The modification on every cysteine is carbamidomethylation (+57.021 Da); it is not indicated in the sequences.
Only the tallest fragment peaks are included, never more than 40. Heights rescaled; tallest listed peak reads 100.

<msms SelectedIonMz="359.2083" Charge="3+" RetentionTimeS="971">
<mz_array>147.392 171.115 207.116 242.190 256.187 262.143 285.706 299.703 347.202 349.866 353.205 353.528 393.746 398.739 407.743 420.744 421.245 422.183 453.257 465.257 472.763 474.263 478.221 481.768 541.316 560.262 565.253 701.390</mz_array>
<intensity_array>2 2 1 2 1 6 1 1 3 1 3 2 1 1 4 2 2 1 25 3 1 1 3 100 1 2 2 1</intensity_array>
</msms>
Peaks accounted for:
262.143: y2
478.221: y4
565.253: y5
453.257: y8²⁺
481.768: y9²⁺
171.115: b2
256.187: b5²⁺
299.703: b6²⁺
407.743: b8²⁺
465.257: b9²⁺
472.763: y9-H2O²⁺
398.739: b8-H2O²⁺
353.205: precursor-H2O³⁺
Candidate: LGGK(+42.05)LSSEDK
Match confidence: probable
Also possible: none
PTMs: trimethylation on K4; Error: +10.2 ppm; Species: Homo sapiens; Neutral mass: 1074.603 Da; Order taken from the database: G3-L5, S7-E8

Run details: Organism(s): Homo sapiens. Recorded for this sample: strain: HEK293F; material: purified mGlu3-beta-arrestin1-scFv30 protein complex; genotype: co-expression of FLAG-mGlu3, beta-arrestin1-scFv30 and GRK2; medium: SMM293-TII expression medium; time: 48 h post-transfection; extract: Fe-NTA phosphopeptide enrichment of tryptic digest. The proteins were cleaved with trypsin. Setup: Orbitrap Fusion, CID.